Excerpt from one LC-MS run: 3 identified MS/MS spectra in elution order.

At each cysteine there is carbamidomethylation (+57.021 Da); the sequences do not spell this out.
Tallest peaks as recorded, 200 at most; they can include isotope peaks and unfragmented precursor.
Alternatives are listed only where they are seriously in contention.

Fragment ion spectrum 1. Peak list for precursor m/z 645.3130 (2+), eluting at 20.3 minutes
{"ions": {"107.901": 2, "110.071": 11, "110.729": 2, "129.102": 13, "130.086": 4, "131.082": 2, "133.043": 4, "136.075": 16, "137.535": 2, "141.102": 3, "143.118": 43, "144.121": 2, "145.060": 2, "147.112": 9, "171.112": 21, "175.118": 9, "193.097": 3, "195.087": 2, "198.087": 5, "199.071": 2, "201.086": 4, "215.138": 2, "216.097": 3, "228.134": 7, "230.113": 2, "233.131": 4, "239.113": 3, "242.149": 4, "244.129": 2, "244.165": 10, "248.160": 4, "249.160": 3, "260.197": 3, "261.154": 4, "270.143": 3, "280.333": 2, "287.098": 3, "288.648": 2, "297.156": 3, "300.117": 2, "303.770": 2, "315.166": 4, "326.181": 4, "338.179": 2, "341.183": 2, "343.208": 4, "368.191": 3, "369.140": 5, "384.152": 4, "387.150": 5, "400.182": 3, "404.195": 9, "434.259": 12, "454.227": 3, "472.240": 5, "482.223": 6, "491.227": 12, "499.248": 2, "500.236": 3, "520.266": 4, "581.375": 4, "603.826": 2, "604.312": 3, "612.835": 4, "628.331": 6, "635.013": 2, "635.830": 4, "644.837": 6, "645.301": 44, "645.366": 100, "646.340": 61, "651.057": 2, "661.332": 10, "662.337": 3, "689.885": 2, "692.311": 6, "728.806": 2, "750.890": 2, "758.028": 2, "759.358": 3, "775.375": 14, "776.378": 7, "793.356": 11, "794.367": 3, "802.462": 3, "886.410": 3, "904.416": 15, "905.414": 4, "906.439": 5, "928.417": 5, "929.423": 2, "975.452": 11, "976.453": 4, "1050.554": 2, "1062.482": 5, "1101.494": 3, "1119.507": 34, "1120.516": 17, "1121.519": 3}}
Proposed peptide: AVGSAENGLSCPK
Match confidence: 0.99
Intensity explained: 40% | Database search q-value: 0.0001 | From protein: Ficolin-2-like (LOC116295107, A0A6P8I1D3)
Annotated peaks: 147.112 (y1) | 244.165 (y2) | 404.195 (y3) | 491.227 (y4) | 604.312 (y5) | 661.332 (y6) | 775.375 (y7) | 904.416 (y8) | 975.452 (y9) | 1062.482 (y10) | 1119.507 (y11) | 171.112 (b2) | 228.134 (b3) | 315.166 (b4) | 129.102 (y1-H2O) | 130.086 (y1-NH3) | 1101.494 (y11-H2O) | 297.156 (b4-H2O) | 368.191 (b5-H2O) | 143.118 (a2) | 145.060 (internal GS) | 198.087 (internal GSA-H2O) | 201.086 (internal AE) | 216.097 (internal GSA) | 244.129 (internal VGS) | 133.043 (imm C(cam)) | 144.121 (a2 isotope) | 662.337 (y6 isotope) | 776.378 (y7 isotope) | 905.414 (y8 isotope) | 976.453 (y9 isotope) | 1120.516 (y11 isotope) | 1121.519 (y11 2nd isotope)

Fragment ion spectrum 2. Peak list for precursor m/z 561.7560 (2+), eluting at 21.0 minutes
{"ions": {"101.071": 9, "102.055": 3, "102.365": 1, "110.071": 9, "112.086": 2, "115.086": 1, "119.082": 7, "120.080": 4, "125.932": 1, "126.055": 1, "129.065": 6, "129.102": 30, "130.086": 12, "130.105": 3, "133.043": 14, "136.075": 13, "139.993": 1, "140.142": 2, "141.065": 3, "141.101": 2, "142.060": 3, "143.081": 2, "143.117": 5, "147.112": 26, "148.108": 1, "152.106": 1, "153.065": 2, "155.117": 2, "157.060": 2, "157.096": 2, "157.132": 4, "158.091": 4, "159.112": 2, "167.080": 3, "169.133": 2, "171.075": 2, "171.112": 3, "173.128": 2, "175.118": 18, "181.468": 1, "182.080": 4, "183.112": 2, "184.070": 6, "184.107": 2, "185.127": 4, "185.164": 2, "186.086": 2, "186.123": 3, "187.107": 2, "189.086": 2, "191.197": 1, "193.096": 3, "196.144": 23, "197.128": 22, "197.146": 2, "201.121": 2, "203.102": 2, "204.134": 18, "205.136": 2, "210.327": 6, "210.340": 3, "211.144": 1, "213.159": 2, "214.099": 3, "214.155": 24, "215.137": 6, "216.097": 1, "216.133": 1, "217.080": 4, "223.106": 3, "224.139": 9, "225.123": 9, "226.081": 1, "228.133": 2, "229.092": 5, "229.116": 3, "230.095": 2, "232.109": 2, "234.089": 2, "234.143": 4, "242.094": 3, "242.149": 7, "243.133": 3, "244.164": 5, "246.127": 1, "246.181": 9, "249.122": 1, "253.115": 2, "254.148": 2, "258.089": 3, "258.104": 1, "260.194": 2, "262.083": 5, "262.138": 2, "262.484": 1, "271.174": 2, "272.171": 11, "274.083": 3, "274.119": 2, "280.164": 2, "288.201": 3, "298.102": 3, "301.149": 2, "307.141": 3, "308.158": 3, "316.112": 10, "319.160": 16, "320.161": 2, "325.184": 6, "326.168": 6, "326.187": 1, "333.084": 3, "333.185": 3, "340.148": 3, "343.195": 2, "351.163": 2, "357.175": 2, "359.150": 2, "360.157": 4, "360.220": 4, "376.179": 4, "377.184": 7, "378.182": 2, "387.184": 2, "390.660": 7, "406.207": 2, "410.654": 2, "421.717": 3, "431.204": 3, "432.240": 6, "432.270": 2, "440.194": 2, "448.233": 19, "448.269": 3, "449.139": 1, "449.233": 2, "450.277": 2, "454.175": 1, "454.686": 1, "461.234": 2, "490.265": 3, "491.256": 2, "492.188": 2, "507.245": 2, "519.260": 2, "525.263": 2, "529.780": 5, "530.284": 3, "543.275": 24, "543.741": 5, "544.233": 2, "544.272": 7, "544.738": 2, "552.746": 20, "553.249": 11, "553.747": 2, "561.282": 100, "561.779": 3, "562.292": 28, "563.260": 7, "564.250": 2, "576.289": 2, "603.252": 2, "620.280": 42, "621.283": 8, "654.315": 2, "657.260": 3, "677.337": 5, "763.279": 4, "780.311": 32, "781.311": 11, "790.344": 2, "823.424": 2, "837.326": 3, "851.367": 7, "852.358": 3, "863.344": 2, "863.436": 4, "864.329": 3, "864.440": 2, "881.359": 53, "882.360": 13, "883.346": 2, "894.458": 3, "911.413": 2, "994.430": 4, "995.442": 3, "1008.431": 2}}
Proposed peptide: QLTCGDCIR
Match confidence: 0.99
Intensity explained: 33% | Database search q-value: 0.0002 | From protein: Integrin beta (LOC116296725, A0A6P8I7I9)
Annotated peaks: 175.118 (y1) | 288.201 (y2) | 448.233 (y3) | 620.280 (y5) | 780.311 (y6) | 390.660 (y6++) | 881.359 (y7) | 242.149 (b2) | 343.195 (b3) | 158.091 (y1-NH3) | 271.174 (y2-NH3) | 431.204 (y3-NH3) | 603.252 (y5-NH3) | 763.279 (y6-NH3) | 863.344 (y7-H2O) | 864.329 (y7-NH3) | 224.139 (b2-H2O) | 225.123 (b2-NH3) | 325.184 (b3-H2O) | 326.168 (b3-NH3) | 657.260 (b6-H2O) | 101.071 (a1) | 214.155 (a2) | 552.746 (p-H2O++) | 333.084 (internal CGD) | 112.086 (imm R-NH3) | 133.043 (imm C(cam)) | 326.187 (b3-H2O isotope) | 449.233 (y3 isotope) | 553.249 (p-H2O++ isotope) | 553.747 (p-H2O++ 2nd isotope) | 621.283 (y5 isotope) | 781.311 (y6 isotope) | 882.360 (y7 isotope)

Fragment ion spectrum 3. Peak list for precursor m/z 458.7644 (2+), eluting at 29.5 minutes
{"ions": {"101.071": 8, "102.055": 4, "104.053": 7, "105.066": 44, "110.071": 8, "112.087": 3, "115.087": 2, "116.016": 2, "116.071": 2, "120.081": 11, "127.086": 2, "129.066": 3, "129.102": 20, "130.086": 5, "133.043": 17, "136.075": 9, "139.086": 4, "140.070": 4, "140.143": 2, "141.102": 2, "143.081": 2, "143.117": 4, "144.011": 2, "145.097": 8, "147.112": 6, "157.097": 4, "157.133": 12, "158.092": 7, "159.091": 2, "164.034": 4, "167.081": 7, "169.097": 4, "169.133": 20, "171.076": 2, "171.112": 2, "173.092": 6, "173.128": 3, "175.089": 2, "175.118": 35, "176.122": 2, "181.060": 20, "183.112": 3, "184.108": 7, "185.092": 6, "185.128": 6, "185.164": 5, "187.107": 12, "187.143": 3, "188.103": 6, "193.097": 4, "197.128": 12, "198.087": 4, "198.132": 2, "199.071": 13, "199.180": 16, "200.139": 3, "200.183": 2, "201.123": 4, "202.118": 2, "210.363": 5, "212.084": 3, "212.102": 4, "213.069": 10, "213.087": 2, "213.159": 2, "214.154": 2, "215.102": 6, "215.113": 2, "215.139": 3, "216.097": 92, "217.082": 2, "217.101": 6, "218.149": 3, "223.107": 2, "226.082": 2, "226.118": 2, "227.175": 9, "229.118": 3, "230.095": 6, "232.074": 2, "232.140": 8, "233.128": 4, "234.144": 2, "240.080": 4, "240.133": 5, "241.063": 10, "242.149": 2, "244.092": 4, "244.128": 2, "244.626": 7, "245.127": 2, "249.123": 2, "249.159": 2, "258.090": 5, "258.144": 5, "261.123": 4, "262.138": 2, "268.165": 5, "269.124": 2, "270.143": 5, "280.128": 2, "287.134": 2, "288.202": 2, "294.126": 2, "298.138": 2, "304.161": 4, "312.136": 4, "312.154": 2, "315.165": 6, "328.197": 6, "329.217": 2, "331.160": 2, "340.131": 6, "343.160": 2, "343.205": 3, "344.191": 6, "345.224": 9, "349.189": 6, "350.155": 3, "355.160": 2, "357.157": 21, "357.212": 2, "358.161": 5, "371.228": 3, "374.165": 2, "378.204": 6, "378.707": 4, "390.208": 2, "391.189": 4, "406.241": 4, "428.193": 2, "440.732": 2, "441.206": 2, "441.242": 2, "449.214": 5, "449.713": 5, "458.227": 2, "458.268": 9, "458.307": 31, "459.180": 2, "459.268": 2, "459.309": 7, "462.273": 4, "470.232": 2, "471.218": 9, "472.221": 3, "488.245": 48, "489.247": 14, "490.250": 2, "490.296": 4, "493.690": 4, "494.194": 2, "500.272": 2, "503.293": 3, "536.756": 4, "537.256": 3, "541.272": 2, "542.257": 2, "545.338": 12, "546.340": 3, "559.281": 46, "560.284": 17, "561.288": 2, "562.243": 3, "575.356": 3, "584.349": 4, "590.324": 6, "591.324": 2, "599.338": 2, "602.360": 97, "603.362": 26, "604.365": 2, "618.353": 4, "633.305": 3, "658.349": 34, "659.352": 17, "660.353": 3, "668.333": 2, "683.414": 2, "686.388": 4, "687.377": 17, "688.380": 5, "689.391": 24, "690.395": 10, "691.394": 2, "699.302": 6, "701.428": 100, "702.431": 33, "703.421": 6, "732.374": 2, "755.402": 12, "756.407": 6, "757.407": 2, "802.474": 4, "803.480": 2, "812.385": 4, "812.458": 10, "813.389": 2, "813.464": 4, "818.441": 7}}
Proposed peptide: SQVGSIIGR
Match confidence: 0.99
Intensity explained: 35% | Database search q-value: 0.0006 | From protein: Heterogeneous nuclear ribonucleoprotein K-like (LOC116294627, A0A6P8HZM3)
Annotated peaks: 175.118 (y1) | 232.140 (y2) | 345.224 (y3) | 545.338 (y5) | 602.360 (y6) | 701.428 (y7) | 216.097 (b2) | 315.165 (b3) | 158.092 (y1-NH3) | 215.113 (y2-NH3) | 328.197 (y3-NH3) | 584.349 (y6-H2O) | 683.414 (y7-H2O) | 812.458 (y8-NH3) | 406.241 (y8-H2O++) | 198.087 (b2-H2O) | 199.071 (b2-NH3) | 298.138 (b3-NH3) | 355.160 (b4-NH3) | 441.206 (b5-H2O) | 188.103 (a2) | 226.118 (internal VGS-H2O) | 240.133 (internal GSI-H2O) | 244.128 (internal VGS) | 258.144 (internal GSI) | 357.212 (internal VGSI) | 371.228 (internal GSII) | 101.071 (imm Q) | 112.087 (imm R-NH3) | 176.122 (y1 isotope) | 217.101 (b2 isotope) | 546.340 (y5 isotope) | 603.362 (y6 isotope) | 604.365 (y6 2nd isotope) | 702.431 (y7 isotope) | 813.464 (y8-NH3 isotope)

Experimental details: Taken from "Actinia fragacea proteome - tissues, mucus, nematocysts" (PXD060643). Sample origin: Actinia fragacea. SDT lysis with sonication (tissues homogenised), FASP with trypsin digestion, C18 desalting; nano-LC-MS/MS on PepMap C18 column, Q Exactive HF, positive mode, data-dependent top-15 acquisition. Recorded for this sample: material: nematocysts; extract: SDT buffer protein extract, trypsin digest. Proteolysis was carried out with trypsin. Instrument | Q Exactive HF.